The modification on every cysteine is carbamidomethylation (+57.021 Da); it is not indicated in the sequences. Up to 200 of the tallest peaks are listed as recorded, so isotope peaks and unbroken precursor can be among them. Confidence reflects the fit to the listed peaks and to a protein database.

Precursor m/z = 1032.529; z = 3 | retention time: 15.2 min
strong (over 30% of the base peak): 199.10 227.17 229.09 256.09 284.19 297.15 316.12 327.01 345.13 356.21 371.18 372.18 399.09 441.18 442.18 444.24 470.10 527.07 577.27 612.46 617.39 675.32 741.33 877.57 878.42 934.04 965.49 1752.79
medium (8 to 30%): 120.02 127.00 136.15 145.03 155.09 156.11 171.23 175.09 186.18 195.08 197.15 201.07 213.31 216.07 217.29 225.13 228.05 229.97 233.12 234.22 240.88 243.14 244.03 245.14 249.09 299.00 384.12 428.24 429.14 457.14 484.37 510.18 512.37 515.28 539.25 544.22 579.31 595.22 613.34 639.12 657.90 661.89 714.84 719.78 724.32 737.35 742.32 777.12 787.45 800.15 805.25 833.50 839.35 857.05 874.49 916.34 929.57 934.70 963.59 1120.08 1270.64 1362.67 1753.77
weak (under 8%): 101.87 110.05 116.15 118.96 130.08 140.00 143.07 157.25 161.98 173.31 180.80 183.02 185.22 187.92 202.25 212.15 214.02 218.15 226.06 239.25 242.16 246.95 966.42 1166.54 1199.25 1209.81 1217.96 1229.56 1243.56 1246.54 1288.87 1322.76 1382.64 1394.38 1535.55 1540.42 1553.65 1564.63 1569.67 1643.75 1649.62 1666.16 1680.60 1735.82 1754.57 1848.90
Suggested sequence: VESGALGPEENFLSLDDILMSHEKLPVR - 99%
Chemical formula: C136H219N35O45S
Monoisotopic mass: 3094.5645 Da
Matched intensity: 35%
Bond coverage: 16 of 27
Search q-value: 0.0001
Precursor neutral mass: 3094.565 Da
Order not shown by the fragments: V1-E2, G7-L13, I18-M20, P26-V27
Matched peaks: 110.05 immonium H, 120.02 immonium F, 175.09 y(1), 186.18 y(3)^2, 201.07 a(2), 229.09 b(2), 256.09 y(2)-H2O, 316.12 b(3), 345.13 a(4), 371.18 y(3), 444.24 b(5), 484.37 y(4), 539.25 b(6)-H2O, 612.46 y(5), 613.34 y(5) 13C, 661.89 y(11)^2, 724.32 y(6)-NH3, 741.33 y(6), 742.32 y(6) 13C, 777.12 y(13)^2, 833.50 y(14)^2, 878.42 y(7), 965.49 y(8), 966.42 y(8) 13C, 1270.64 y(22)^2, 1322.76 y(11), 1362.67 y(24)^2, 1735.82 y(15)-NH3, 1752.79 y(15), 1753.77 y(15) 13C, 1848.90 y(16)-NH3

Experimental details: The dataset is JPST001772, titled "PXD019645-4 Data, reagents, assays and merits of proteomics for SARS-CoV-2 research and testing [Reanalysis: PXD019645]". The peptides come from proteins digested with trypsin. Run on Orbitrap Fusion Lumos. Fragment tolerance: 0.5 m/z.